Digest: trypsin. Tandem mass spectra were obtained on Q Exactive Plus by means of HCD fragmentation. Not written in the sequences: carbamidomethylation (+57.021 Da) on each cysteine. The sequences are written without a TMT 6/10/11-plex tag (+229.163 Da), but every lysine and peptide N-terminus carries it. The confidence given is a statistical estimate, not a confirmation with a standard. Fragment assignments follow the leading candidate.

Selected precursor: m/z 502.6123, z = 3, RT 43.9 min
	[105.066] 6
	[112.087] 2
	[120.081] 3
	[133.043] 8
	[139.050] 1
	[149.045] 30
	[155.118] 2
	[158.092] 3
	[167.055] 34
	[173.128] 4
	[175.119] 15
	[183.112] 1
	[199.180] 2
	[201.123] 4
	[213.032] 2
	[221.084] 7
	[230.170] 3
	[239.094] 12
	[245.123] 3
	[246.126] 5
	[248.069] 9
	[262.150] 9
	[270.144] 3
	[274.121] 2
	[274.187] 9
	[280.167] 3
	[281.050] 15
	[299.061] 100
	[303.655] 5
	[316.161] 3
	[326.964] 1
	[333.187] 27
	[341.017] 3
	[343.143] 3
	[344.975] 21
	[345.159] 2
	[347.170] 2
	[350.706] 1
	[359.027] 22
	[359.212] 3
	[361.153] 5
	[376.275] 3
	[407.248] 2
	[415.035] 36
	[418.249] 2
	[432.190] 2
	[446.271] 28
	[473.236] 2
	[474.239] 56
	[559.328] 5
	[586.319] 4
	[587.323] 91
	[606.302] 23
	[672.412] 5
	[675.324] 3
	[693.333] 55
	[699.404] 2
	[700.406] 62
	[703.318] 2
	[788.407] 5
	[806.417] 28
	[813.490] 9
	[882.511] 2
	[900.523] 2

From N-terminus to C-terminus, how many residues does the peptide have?
Peptide length = 11 residues.

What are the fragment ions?
175.119 -> y1 +R, 262.150 -> y2 +S, 333.187 -> y3 +A, 446.271 -> y4 +L, 606.302 -> y5 +C, 303.655 -> y5++, 693.333 -> y6 +S, 347.170 -> y6++, 806.417 -> y7 +L, 359.212 -> b1 +E, 474.239 -> b2 +D, 587.323 -> b3 +I, 700.406 -> b4 +I, 813.490 -> b5 +L, 900.523 -> b6 +S, 158.092 -> y1-NH3, 245.123 -> y2-NH3, 316.161 -> y3-NH3, 675.324 -> y6-H2O, 788.407 -> y7-H2O, 882.511 -> b6-H2O, 559.328 -> a3, 672.412 -> a4, 173.128 -> internal LS-CO, 183.112 -> internal LS-H2O, 201.123 -> internal LS, 246.126 -> internal CL-CO, 248.069 -> internal SC, 274.121 -> internal CL, 343.143 -> internal LSC-H2O, 345.159 -> internal CLA, 361.153 -> internal LSC, 432.190 -> internal SCLA, 112.087 -> imm(R-NH3), 133.043 -> imm(C(cam)), 230.170 -> intact tag

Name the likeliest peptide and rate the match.
EDIILSCLASR, 0.99

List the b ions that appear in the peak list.
b1, b2, b3, b4, b5 and b6.

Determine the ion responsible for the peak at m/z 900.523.
The peak at m/z 900.523 is assigned to b6, which represents the first 6 residues (EDIILS), charge 1+.

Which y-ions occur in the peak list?
y1, y2, y3, y4, y5, y6 and y7.

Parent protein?
Phosphate acetyltransferase (E8L03_10970, A0ABX6NIH9), residues 269 to 279 (not unique: other genes encoding it, 1).